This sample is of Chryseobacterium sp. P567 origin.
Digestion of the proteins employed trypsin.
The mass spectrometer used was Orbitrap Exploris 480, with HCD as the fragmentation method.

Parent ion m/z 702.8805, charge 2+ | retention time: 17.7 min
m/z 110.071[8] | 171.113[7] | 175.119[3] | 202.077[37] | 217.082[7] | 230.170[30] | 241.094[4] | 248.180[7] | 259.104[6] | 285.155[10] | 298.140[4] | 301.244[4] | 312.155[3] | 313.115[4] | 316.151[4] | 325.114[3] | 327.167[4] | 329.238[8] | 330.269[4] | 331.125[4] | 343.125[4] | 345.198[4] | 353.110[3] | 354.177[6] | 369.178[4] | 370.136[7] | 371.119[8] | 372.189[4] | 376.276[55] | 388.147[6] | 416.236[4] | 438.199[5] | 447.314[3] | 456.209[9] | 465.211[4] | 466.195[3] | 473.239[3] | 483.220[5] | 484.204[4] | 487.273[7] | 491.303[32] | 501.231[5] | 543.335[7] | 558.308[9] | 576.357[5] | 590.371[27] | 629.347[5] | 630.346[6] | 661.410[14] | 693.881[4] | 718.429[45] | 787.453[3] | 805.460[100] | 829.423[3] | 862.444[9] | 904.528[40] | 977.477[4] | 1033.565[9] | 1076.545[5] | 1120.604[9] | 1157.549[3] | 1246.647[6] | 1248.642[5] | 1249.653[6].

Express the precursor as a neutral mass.
Evaluating 2 × (m/z − 1.00728) gives 1403.746 Da.

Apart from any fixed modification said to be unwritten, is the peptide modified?
Reportable modification: yes; a TMT 6/10/11-plex tag on K12.

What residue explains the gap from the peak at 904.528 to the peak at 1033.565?
With a residue mass of 129.043, glutamate (E) matches the gap of 129.037.

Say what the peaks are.
b2 = 171.113, internal-SE = 217.082, whole tag = 230.170, internal-GNS-H2O = 241.094, internal-GNS = 259.104, b3 = 285.155, internal-SEV-H2O = 298.140, internal-NSE-H2O = 313.115, internal-SEV = 316.151, internal-NSE = 331.125, b4-H2O = 354.177, b4 = 372.189, y1 = 376.276, internal-GNSE = 388.147, a5 = 473.239, b5-H2O = 483.220, b5-NH3 = 484.204, y2 = 491.303, b5 = 501.231, y3 = 590.371, y4 = 661.410, prec-H2O++ = 693.881, y5 = 718.429, y6-H2O = 787.453, y6 = 805.460, y7 = 904.528, y8 = 1033.565, y9 = 1120.604

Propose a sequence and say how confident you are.
LGNSEVSGAVDK[TMT6plex]
Conf.: very high
Other contenders: none found

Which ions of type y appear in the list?
y1, y2, y3, y4, y5, y6, y7, y8 and y9.

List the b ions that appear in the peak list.
b2, b3, b4 and b5.

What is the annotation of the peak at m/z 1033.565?
Peak at m/z 1033.565, assigned y8: the last 8 residues (EVSGAVDK), charge 1+.

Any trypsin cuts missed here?
None.